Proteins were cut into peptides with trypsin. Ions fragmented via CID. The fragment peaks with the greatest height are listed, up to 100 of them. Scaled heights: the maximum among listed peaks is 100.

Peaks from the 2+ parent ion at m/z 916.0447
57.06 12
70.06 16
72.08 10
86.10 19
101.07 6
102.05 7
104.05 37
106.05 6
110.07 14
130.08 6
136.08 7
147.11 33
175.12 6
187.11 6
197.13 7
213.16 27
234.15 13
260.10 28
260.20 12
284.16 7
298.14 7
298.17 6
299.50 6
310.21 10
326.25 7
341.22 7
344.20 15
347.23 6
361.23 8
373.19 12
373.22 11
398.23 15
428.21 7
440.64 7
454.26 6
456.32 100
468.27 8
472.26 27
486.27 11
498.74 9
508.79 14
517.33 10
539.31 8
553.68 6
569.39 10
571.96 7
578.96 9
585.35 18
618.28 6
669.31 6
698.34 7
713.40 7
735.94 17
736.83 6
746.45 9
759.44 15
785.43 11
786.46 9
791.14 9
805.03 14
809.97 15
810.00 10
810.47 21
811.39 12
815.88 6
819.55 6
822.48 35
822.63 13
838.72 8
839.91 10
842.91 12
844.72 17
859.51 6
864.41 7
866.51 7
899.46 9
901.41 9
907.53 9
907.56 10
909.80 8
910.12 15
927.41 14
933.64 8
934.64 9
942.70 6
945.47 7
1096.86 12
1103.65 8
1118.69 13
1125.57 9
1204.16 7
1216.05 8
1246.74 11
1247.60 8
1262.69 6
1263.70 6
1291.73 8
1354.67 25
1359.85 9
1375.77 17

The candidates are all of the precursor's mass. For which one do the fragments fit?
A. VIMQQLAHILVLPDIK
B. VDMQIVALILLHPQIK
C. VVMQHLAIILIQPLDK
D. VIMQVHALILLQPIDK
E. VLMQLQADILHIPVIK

E - VLMQLQADILHIPVIK. b and y ions matched in the spectrum: 13 for A, 4 for B, 3 for C, 8 for D and 19 for E.

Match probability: 0.99
Fragment ions: 456.32 = y4; 104.05 = imm M; 147.11 = y1; 472.26 = b4; 213.16 = b2; 810.47 = y14^2 iso1; 86.10 = imm L/I; 585.35 = b5; 735.94 = y13-NH3^2; 1375.77 = b12; 70.06 = imm P; 809.97 = y14^2; 344.20 = b3; 110.07 = imm H; 1118.69 = y10; 260.20 = y2; 373.19 = LMQ internal; 1246.74 = y11; 486.27 = LMQL internal; 72.08 = imm V; 569.39 = y5; 310.21 = IPV internal; 907.53 = precursor-NH3^2; 899.46 = b8; 1359.85 = y12; 786.46 = b14^2; 713.40 = b6; 428.21 = LQAD internal; 866.51 = y15^2; 1263.70 = b11 iso1; 101.07 = imm Q; 819.55 = y7; 1262.69 = b11